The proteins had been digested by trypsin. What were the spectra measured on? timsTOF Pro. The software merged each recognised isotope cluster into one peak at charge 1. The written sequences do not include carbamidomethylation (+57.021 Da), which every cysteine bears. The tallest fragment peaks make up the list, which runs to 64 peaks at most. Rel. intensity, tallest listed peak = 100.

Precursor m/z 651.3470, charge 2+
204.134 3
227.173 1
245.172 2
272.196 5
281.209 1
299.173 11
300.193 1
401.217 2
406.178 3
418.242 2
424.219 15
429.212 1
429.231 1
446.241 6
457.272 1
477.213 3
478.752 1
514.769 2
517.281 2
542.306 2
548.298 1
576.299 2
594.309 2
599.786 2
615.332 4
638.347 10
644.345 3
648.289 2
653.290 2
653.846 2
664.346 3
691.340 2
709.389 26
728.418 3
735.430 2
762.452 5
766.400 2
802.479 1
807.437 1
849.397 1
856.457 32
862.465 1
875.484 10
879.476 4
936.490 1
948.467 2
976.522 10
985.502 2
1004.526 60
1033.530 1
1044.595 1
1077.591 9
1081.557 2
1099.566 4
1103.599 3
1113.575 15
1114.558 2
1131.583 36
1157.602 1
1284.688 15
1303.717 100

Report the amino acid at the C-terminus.
Lysine, symbol K.

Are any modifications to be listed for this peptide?
Yes. What should be reported: hydroxyisobutyrylation on K7.

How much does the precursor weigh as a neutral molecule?
The calculation (m/z − 1.00728) × 2 returns 1300.679 Da.

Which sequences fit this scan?
GLQFFAK[hydroxyisobutyryl]GYGK [0.90]

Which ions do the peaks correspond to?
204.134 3 y2
227.173 1 none
245.172 2 none
272.196 5 none
281.209 1 none
299.173 11 b3
300.193 1 none
401.217 2 none
406.178 3 none
418.242 2 a4
424.219 15 y4
429.212 1 b4-NH3
429.231 1 none
446.241 6 b4
457.272 1 none
477.213 3 none
478.752 1 none
514.769 2 none
517.281 2 none
542.306 2 none
548.298 1 none
576.299 2 none
594.309 2 none
599.786 2 none
615.332 4 none
638.347 10 y5
644.345 3 none
648.289 2 none
653.290 2 none
653.846 2 none
664.346 3 b6
691.340 2 none
709.389 26 y6
728.418 3 none
735.430 2 none
762.452 5 none
766.400 2 none
802.479 1 none
807.437 1 none
849.397 1 none
856.457 32 y7
862.465 1 none
875.484 10 none
879.476 4 none
936.490 1 none
948.467 2 none
976.522 10 none
985.502 2 none
1004.526 60 none
1033.530 1 none
1044.595 1 none
1077.591 9 none
1081.557 2 none
1099.566 4 none
1103.599 3 none
1113.575 15 none
1114.558 2 y9-NH3
1131.583 36 y9
1157.602 1 none
1284.688 15 none
1303.717 100 none